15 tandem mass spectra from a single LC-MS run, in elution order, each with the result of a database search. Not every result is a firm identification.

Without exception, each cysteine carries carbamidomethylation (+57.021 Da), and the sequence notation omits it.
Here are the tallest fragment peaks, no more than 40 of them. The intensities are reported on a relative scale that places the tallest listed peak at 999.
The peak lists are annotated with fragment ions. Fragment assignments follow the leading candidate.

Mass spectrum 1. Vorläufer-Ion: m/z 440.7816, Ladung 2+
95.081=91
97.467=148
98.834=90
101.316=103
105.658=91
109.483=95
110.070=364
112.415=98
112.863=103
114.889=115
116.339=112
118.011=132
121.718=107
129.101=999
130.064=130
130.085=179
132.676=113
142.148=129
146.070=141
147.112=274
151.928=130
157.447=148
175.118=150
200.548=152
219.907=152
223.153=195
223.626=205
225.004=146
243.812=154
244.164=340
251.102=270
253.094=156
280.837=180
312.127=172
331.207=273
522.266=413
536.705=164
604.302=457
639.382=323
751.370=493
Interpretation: no peptide assigned

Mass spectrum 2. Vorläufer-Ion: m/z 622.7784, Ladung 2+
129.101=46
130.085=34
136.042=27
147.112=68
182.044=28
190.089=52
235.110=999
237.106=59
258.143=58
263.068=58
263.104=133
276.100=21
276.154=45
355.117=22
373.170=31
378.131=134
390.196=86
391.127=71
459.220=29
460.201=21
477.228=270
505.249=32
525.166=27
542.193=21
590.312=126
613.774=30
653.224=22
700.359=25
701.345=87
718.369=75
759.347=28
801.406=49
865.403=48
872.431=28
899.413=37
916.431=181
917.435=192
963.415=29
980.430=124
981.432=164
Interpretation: no confident match

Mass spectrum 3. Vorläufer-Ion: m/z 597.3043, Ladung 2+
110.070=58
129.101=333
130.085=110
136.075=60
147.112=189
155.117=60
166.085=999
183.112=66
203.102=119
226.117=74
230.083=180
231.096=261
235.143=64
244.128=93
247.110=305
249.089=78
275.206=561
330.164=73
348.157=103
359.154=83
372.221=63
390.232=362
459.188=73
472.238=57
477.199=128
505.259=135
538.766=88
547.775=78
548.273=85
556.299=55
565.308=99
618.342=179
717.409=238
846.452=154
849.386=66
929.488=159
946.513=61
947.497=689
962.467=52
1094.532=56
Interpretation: none found

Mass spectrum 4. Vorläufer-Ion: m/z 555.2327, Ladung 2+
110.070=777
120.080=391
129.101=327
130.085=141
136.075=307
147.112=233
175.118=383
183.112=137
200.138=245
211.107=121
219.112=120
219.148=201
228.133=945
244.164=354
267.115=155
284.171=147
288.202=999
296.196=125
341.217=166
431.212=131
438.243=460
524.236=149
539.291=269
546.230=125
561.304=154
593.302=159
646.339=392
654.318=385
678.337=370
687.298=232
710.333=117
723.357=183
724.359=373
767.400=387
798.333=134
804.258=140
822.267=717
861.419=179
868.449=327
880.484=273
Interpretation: no reliable match
Part of the spectrum fits: INILDTPGHK/2 at m/z 554.31, with y(1) = 147.112 | b(2) = 228.133 | y(2) = 284.171 | b(3) = 341.217 | y(4) = 438.243 | y(5) = 539.291 | y(6) = 654.318 | y(7) = 767.400 | y(8) = 880.484

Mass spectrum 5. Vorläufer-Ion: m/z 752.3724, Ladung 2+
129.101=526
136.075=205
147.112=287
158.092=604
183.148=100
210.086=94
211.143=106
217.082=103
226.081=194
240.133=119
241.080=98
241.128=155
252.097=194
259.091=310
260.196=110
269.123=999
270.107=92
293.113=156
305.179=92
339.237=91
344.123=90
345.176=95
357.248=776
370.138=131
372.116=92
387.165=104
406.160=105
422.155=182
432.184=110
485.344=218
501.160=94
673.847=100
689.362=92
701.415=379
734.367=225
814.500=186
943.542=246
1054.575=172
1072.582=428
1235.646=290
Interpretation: no confident match

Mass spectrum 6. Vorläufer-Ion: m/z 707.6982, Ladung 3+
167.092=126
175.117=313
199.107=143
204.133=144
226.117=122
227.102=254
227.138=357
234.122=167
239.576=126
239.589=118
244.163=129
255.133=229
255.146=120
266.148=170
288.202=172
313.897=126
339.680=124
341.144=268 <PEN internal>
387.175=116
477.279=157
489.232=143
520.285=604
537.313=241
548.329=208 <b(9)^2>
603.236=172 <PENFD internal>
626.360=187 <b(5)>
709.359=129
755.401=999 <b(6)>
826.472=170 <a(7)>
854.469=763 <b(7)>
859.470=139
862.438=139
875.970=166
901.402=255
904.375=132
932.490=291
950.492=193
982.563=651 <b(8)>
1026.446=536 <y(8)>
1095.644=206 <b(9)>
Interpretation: LNRLEEVKIPENFDYNK
Estimated confidence: good, 90%
Elemental formula: C95H149N25O30 | Species: Flavobacterium johnsoniae

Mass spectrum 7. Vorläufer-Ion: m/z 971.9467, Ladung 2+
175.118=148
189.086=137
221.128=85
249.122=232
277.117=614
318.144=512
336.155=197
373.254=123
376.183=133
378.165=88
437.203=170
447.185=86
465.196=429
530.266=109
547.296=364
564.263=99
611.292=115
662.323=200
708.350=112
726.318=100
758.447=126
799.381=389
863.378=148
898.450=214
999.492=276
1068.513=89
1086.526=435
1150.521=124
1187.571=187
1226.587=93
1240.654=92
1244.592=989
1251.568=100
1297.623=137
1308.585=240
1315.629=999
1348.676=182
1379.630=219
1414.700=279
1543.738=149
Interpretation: no peptide assigned

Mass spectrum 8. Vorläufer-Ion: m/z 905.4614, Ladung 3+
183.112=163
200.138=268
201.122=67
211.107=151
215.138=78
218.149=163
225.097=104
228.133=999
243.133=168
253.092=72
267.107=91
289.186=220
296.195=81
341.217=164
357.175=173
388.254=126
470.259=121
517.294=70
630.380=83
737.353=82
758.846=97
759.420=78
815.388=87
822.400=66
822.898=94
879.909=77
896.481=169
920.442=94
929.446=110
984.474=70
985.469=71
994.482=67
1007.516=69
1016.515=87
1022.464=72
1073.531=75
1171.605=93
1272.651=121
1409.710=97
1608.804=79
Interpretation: unknown

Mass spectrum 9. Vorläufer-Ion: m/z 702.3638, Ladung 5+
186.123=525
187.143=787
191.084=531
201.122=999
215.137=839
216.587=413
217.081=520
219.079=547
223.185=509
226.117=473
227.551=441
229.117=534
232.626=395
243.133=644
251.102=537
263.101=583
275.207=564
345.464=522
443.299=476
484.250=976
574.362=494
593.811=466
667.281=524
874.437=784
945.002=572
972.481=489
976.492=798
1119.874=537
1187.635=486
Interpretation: no confident match

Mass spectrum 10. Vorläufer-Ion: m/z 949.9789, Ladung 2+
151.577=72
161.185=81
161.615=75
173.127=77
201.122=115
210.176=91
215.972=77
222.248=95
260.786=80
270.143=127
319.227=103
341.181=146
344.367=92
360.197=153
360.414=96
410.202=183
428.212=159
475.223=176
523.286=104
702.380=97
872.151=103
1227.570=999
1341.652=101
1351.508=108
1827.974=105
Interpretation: unidentified

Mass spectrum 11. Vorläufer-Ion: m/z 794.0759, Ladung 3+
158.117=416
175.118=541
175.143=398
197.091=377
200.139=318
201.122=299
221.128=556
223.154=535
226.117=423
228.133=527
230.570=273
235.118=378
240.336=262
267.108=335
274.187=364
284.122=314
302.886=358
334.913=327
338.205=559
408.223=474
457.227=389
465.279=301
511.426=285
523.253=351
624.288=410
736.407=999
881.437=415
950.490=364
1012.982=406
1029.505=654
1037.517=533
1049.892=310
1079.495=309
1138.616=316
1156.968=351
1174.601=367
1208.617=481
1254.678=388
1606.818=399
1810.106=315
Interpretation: unassigned

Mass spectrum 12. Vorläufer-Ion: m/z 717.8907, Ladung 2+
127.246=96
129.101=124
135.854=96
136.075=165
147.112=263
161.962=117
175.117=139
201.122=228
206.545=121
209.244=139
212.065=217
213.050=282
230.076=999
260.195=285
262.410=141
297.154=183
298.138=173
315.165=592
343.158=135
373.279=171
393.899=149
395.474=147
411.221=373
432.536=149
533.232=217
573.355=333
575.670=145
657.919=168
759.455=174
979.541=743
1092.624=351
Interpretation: no reliable match

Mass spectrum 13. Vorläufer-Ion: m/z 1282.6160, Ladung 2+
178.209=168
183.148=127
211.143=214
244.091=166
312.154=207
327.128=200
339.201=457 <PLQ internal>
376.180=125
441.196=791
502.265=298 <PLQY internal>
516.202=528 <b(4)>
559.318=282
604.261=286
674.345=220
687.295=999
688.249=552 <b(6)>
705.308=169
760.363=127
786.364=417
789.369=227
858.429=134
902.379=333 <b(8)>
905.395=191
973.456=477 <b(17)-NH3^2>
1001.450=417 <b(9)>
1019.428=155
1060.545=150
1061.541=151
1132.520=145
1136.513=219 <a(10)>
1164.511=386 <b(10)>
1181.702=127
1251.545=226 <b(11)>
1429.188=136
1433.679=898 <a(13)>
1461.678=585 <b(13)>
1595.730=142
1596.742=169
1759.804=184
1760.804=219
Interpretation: RDEDGDTLVYSPIPLQYLNENI
Estimated confidence: good, 85%
Elemental formula: C113H174N28O40 | Species: Flavobacterium johnsoniae

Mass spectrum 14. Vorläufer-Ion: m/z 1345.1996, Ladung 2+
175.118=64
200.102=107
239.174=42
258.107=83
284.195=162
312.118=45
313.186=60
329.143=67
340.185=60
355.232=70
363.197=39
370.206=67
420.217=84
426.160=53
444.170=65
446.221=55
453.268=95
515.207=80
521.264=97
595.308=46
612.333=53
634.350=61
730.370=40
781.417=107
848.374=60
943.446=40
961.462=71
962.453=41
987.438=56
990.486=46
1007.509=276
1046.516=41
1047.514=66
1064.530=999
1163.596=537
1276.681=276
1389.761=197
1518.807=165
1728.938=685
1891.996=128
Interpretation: none found

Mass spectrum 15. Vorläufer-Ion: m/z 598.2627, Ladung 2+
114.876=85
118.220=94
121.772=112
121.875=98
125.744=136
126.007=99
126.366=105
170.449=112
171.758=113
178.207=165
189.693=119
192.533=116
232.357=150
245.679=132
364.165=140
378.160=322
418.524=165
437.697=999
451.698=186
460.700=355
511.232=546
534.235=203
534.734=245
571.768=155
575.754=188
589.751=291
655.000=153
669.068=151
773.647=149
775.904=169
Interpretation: unassigned

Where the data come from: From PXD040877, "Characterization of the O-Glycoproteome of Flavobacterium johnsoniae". The specimen is from Flavobacterium johnsoniae UW101. Recorded for this sample: strain: UW101; material: soluble fraction; extract: SDS-PAGE gel bands, trypsin digest. Enzyme: trypsin. Data were collected on Orbitrap Fusion Lumos.